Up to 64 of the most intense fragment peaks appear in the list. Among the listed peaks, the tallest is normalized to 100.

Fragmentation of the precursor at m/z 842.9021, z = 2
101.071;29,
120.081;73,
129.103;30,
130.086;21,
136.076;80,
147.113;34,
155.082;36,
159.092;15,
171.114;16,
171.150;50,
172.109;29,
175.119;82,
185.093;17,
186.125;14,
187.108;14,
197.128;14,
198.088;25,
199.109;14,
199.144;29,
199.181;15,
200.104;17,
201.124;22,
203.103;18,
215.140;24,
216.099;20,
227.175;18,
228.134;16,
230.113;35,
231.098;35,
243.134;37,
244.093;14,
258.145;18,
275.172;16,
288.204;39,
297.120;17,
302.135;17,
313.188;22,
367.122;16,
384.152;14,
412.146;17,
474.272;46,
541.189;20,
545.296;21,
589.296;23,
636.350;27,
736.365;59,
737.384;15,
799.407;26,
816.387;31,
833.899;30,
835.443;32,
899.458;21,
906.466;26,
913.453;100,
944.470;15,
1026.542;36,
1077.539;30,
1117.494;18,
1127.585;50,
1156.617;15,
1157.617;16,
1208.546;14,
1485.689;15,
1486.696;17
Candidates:
* QADNETINYSNFLR (very high, 99%)
Mods: none; Chemical formula: C72H109N21O26; Monoisotopic mass: 1683.7853 Da; Precursor error: +2.6 ppm; Matched intensity: 40%; Bonds covered: 8 of 13; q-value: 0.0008; From protein: Scavenger receptor cysteine-rich domain-containing protein DMBT1 (Dmbt1, Q60997); Position in protein: 1810-1823; Organism: Mus musculus; Neutral mass: 1683.790 Da; Order not fixed by the main ion series: Q1-A2, D3-E5, S10-F12
Annotation:
101.071;29 "a(1)",
120.081;73 "imm. F",
129.103;30 "unassigned",
130.086;21 "unassigned",
136.076;80 "imm. Y",
147.113;34 "unassigned",
155.082;36 "unassigned",
159.092;15 "unassigned",
171.114;16 "unassigned",
171.150;50 "unassigned",
172.109;29 "a(2)",
175.119;82 "y(1)",
185.093;17 "unassigned",
186.125;14 "unassigned",
187.108;14 "unassigned",
197.128;14 "unassigned",
198.088;25 "unassigned",
199.109;14 "unassigned",
199.144;29 "unassigned",
199.181;15 "unassigned",
200.104;17 "b(2)",
201.124;22 "unassigned",
203.103;18 "unassigned",
215.140;24 "unassigned",
216.099;20 "unassigned",
227.175;18 "unassigned",
228.134;16 "unassigned",
230.113;35 "unassigned",
231.098;35 "unassigned",
243.134;37 "unassigned",
244.093;14 "unassigned",
258.145;18 "unassigned",
275.172;16 "unassigned",
288.204;39 "y(2)",
297.120;17 "b(3)-H2O",
302.135;17 "unassigned",
313.188;22 "unassigned",
367.122;16 "unassigned",
384.152;14 "unassigned",
412.146;17 "b(4)-NH3",
474.272;46 "unassigned",
541.189;20 "b(5)-NH3",
545.296;21 "unassigned",
589.296;23 "unassigned",
636.350;27 "y(5)",
736.365;59 "unassigned",
737.384;15 "unassigned",
799.407;26 "y(6)",
816.387;31 "unassigned",
833.899;30 "precursor-H2O++",
835.443;32 "unassigned",
899.458;21 "unassigned",
906.466;26 "unassigned",
913.453;100 "y(7)",
944.470;15 "unassigned",
1026.542;36 "y(8)",
1077.539;30 "unassigned",
1117.494;18 "unassigned",
1127.585;50 "y(9)",
1156.617;15 "unassigned",
1157.617;16 "unassigned",
1208.546;14 "unassigned",
1485.689;15 "y(12)",
1486.696;17 "y(12) iso1"

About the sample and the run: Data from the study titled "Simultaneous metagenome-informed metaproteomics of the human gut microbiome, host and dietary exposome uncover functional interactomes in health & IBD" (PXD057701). Species listed for the study: Homo sapiens and Mus musculus. For digestion, trypsin was used. The peptide ions were fragmented by HCD.